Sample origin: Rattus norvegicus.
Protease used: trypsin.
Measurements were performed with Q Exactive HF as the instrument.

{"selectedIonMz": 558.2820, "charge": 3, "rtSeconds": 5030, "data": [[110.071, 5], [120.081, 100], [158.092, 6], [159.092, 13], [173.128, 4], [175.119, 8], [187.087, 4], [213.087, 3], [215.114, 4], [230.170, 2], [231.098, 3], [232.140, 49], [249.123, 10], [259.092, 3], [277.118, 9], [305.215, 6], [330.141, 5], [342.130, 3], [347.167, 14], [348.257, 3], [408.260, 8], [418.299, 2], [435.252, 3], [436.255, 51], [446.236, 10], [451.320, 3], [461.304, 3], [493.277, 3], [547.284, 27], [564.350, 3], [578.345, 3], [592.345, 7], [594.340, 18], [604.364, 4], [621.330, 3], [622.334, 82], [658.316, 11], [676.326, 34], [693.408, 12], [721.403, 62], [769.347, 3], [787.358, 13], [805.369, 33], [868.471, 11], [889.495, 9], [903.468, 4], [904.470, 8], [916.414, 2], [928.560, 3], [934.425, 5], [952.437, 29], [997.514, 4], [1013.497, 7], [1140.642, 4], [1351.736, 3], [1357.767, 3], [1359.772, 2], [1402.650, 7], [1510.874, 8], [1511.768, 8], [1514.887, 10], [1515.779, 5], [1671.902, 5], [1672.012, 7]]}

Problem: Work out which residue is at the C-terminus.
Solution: That is arginine (R).

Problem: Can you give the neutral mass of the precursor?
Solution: The neutral mass is 1671.824 Da, from (m/z − 1.00728) × 3.

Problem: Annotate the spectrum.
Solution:
* 175.119 = y1 +R
* 232.140 = y2 +G
* 347.167 = y3 +N[Deamidated]
* 446.236 = y4 +V
* 547.284 = y5 +T
* 676.326 = y6 +E
* 805.369 = y7 +E
* 952.437 = y8 +F
* 436.255 = b1 +[TMTpro]-M
* 622.334 = b2 +W
* 721.403 = b3 +V
* 868.471 = b4 +F
* 997.514 = b5 +E
* 158.092 = y1-NH3
* 215.114 = y2-NH3
* 330.141 = y3-NH3
* 658.316 = y6-H2O
* 787.358 = y7-H2O
* 934.425 = y8-H2O
* 408.260 = a1
* 594.340 = a2
* 693.408 = a3
* 213.087 = int. ET-H2O
* 231.098 = int. ET
* 249.123 = int. FE-CO
* 259.092 = int. EE
* 277.118 = int. FE
* 120.081 = F immonium
* 159.092 = W immonium
* 305.215 = tag ion

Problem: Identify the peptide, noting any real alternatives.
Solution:
#1 [TMTpro]-MWVFEETVN[Deamidated]GR (prob. 0.99)

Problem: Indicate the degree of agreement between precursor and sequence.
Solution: Theory gives m/z 558.2823; the error is then -0.6 ppm.

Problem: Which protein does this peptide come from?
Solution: Glycerol-3-phosphate dehydrogenase [NAD(+)] (Gpd1l, D3ZAP9), residues 40 to 50; it is shared, with other genes numbering 1.

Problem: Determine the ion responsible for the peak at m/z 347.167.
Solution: The identity of the m/z 347.167 peak is y3: the last 3 residues (NGR), charge 1+.